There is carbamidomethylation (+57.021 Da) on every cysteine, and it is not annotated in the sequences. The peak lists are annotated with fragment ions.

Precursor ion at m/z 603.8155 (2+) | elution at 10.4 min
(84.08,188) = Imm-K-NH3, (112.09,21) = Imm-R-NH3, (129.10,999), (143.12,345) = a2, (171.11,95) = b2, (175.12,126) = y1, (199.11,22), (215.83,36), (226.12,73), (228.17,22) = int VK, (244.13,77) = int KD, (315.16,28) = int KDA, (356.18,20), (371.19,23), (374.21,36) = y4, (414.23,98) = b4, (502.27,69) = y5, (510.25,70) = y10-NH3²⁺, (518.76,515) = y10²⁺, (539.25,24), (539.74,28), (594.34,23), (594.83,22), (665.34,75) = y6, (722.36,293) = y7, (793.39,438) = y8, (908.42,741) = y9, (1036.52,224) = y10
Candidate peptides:
- AVKDAGYQAGAR, probability 99%
Mods: none
Molecular formula: C51H83N17O17
Calculated monoisotopic mass: 1205.6153 Da
Species: Frankia alni
Observed mass: 1205.616 Da

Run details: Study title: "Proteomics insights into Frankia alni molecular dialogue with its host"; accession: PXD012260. The sample was taken from Frankia alni ACN14a. Recorded for this sample: strain: ACN14a. Enzyme used for proteolysis: trypsin. MS used: Q Exactive.